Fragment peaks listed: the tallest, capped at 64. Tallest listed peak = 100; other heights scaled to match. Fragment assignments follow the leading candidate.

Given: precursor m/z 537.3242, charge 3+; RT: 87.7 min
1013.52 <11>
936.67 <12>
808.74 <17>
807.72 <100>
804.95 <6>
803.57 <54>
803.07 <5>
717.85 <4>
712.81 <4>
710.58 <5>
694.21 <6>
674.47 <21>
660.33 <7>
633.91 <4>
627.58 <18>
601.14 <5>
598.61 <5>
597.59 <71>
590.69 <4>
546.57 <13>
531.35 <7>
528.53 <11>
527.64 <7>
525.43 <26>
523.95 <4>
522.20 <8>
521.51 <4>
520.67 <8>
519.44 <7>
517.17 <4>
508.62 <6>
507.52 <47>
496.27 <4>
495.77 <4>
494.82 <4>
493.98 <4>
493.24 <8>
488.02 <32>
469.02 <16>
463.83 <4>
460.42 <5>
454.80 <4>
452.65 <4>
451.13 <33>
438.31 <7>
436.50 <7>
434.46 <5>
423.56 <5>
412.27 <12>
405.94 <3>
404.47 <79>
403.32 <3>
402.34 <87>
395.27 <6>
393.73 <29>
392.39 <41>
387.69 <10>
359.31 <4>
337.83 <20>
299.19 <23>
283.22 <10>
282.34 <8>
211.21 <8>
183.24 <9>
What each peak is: b(4)^2 (337.83), b(1) (392.39), b(5)^2 (402.34), y(7)^2 (404.47), b(6)^2 (451.13), y(8)^2 (469.02), b(7)^2 (507.52), b(3)-H2O (528.53), b(3) (546.57), y(5) (597.59), y(5) M+1 (598.61), b(4) (674.47), y(6) (710.58), b(5) (803.57), y(7) (807.72), y(7) M+1 (808.74), y(8) (936.67)
Likeliest peptide: [TMTpro]-SPGQEPIPIVLR (confident, 99%)
Bonds covered: 6 of 11
Organism: Mus musculus
Observed mass: 1608.951 Da
Residues whose order the peaks leave open: P2-G3, P8-R12

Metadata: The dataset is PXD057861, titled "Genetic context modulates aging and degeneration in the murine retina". The sample was taken from Mus musculus. Proteolytic enzyme: trypsin. Fragmentation by CID; spectra measured on Orbitrap Eclipse. MS2 resolution: low (0.5 m/z tolerance).